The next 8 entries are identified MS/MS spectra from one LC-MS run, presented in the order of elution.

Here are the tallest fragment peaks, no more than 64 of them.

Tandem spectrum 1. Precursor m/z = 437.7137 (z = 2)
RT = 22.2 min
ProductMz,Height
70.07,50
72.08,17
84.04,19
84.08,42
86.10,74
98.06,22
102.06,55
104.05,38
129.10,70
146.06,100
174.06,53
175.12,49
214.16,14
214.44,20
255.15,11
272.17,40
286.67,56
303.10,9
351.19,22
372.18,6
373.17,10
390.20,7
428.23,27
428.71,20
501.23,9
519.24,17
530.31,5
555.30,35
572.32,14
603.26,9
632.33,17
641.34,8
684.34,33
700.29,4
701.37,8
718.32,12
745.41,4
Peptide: [Acetyl]-MEGSRPR (confidence 98%)
Error: +0.2 ppm
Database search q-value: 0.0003
Fragment annotation: 175.12 y1, 272.17 y2, 572.32 y5, 286.67 y5++, 701.37 y6, 351.19 y6++, 174.06 b1, 303.10 b2, 603.26 b5, 255.15 y2-NH3, 555.30 y5-NH3, 684.34 y6-NH3, 146.06 a1, 428.71 p-H2O++, 70.07 imm(P), 84.04 imm(E-H2O), 102.06 imm(E), 104.05 imm(M)

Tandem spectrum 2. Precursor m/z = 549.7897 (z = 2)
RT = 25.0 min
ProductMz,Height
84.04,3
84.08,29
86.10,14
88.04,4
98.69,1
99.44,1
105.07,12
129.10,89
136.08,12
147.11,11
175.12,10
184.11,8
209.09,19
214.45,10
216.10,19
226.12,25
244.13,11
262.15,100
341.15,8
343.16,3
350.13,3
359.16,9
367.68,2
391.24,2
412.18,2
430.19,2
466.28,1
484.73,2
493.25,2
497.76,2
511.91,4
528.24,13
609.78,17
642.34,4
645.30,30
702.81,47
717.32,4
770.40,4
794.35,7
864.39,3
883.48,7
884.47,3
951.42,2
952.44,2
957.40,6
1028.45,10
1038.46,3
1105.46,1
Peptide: SQLQNHMLK (confidence 90%)
Error: -0.3 ppm
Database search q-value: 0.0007
Fragment annotation: 147.11 y1, 391.24 y3, 642.34 y5, 770.40 y6, 883.48 y7, 216.10 b2, 129.10 y1-H2O, 497.76 y8-NH3++, 84.04 imm(Q-NH3), 84.08 imm(K-NH3), 86.10 imm(L/I)

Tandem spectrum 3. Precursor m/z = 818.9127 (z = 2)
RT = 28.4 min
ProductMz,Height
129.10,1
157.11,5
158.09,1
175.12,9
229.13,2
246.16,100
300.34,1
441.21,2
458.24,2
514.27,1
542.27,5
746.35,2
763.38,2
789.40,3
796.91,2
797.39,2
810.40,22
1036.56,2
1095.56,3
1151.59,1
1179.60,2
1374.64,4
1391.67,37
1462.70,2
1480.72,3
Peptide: RQQEGFKGTFPDAR (confidence 99%)
Error: -0.6 ppm
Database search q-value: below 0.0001
Fragment annotation: 175.12 y1, 246.16 y2, 458.24 y4, 763.38 y7, 1095.56 y10, 1480.72 y13, 542.27 b4, 746.35 b6, 1179.60 b10, 1391.67 b12, 1462.70 b13, 157.11 y1-H2O, 158.09 y1-NH3, 229.13 y2-NH3, 441.21 y4-NH3, 1374.64 b12-NH3, 514.27 a4, 1151.59 a10, 810.40 p-NH3++

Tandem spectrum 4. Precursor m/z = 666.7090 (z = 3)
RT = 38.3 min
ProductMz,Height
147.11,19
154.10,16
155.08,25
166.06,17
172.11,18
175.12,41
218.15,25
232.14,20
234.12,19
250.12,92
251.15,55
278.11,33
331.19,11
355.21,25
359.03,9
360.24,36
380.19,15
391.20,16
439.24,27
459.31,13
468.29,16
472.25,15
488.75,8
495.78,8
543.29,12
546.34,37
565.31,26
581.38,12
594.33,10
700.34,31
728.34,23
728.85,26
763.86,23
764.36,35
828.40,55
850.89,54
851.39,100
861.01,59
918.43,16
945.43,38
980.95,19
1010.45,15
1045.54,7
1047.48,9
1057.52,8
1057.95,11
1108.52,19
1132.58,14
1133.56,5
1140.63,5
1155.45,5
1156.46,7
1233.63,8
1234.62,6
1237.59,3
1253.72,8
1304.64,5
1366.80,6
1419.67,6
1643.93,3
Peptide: NYLKERGDQTVLILHAK (confidence 99%)
Error: -0.3 ppm
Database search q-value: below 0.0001
Fragment annotation: 147.11 y1, 218.15 y2, 355.21 y3, 468.29 y4, 581.38 y5, 861.01 y15++, 278.11 b2, 391.20 b3, 488.75 b8++, 250.12 a2

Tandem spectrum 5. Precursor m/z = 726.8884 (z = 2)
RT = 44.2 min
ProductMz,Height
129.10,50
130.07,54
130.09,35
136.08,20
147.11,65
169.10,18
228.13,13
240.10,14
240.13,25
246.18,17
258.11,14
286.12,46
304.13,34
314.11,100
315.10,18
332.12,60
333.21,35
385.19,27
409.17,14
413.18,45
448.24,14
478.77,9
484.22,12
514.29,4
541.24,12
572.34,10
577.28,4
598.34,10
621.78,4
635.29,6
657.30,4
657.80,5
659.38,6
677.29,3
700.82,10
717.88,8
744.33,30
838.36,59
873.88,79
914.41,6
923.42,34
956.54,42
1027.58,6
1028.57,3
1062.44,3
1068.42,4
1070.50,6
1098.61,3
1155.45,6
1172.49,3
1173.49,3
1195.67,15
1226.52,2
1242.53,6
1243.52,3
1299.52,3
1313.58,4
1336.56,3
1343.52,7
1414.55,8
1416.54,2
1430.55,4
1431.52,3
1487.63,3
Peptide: QEPAAPSLSPAVSAK (confidence 99%)
Error: +0.2 ppm
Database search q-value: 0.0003
Fragment annotation: 147.11 y1, 572.34 y6, 956.54 y10, 478.77 y10++, 1027.58 y11, 514.29 y11++, 1098.61 y12, 1195.67 y13, 598.34 y13++, 258.11 b2, 129.10 y1-H2O, 130.09 y1-NH3, 240.10 b2-H2O, 409.17 b4-NH3, 717.88 p-H2O++, 240.13 PAA internal

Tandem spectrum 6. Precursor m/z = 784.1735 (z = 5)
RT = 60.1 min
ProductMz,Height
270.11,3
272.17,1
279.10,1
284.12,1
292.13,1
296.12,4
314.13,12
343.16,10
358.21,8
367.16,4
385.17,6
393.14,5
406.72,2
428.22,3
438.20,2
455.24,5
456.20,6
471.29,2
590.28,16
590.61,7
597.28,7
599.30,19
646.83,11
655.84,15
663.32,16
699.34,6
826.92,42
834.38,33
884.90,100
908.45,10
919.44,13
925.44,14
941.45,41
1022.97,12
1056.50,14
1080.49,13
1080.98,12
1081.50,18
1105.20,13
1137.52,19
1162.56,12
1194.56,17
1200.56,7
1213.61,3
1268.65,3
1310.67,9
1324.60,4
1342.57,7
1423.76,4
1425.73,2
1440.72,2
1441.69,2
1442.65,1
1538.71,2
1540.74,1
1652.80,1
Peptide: GYPDTAALENRQTIINDYITSQQMHHNAASAMAQR (confidence 90%)
Error: -1.8 ppm
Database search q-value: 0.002
Fragment annotation: 663.32 y6, 919.44 y9, 1056.50 y10, 597.28 y11++, 1324.60 y12, 834.38 y15++, 884.90 y16++, 941.45 y17++, 1022.97 y18++, 1080.49 y19++, 1137.52 y20++, 1200.56 y32+++, 279.10 DY internal, 296.12 PDT-H2O internal, 314.13 PDT internal, 343.16 IND internal, 385.17 PDTA internal, 393.14 NDY internal, 428.22 ALEN internal

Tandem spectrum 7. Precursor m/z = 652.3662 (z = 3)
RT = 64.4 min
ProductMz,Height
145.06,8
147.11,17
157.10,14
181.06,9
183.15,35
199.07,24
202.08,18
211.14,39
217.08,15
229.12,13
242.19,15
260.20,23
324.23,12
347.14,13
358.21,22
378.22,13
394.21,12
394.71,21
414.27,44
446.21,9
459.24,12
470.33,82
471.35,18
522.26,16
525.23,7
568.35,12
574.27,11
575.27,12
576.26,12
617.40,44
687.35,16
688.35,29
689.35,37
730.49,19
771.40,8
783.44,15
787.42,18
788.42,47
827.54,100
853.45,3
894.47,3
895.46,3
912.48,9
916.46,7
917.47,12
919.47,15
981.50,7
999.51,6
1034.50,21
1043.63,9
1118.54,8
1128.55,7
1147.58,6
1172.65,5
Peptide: LKQEQGVESEPLFPILK (confidence 99%)
Error: -0.4 ppm
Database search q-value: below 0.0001
Fragment annotation: 147.11 y1, 260.20 y2, 470.33 y4, 617.40 y5, 730.49 y6, 827.54 y7, 414.27 y7++, 1172.65 y10, 242.19 b2, 783.44 b7, 912.48 b8, 999.51 b9, 1128.55 b10, 894.47 b8-H2O, 895.46 b8-NH3, 981.50 b9-H2O, 157.10 GV internal, 183.15 PL-CO internal, 199.07 ES-H2O internal, 211.14 PL internal, 217.08 ES internal, 229.12 VE internal, 324.23 PIL internal, 358.21 PLF internal, 568.35 PLFPI internal

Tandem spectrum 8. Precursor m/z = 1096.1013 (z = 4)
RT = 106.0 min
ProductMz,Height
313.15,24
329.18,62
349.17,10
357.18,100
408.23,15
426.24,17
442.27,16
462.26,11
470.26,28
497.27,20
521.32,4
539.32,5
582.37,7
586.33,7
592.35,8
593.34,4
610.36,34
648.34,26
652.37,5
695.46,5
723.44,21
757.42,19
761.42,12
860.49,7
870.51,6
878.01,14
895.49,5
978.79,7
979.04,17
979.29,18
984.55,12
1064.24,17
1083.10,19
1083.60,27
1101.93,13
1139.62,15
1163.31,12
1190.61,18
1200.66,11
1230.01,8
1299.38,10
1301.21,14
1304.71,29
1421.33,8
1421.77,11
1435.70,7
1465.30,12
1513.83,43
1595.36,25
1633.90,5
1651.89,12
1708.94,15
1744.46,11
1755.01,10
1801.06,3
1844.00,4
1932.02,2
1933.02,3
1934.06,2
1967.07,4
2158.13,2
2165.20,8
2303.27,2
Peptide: DAGILPQSLALIFNSLQGQLHPTPDLKPLLSNEVIWLDSK (confidence 90%)
Error: +0.6 ppm
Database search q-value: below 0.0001
Fragment annotation: 349.17 y3, 462.26 y4, 648.34 y5, 761.42 y6, 860.49 y7, 1190.61 y10, 1513.83 y13, 757.42 y13++, 1755.01 y15, 878.01 y15++, 2165.20 y19, 1083.10 y19++, 1595.36 y28++, 1651.89 y29++, 1200.66 y32+++, 1304.71 y35+++, 357.18 b4, 470.26 b5, 895.49 b9, 1967.07 b19, 329.18 a4, 442.27 a5, 313.15 PQS internal, 426.24 LPQS internal, 497.27 PQSLA internal, 610.36 PQSLAL internal, 1083.60 y19++ iso1

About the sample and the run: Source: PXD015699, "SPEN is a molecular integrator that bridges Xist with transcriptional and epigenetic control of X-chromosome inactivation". The material is from Mus musculus. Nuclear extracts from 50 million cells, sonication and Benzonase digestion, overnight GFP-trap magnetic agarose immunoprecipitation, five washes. Digest: trypsin. The spectra come from Q Exactive HF-X, and fragmentation was by HCD.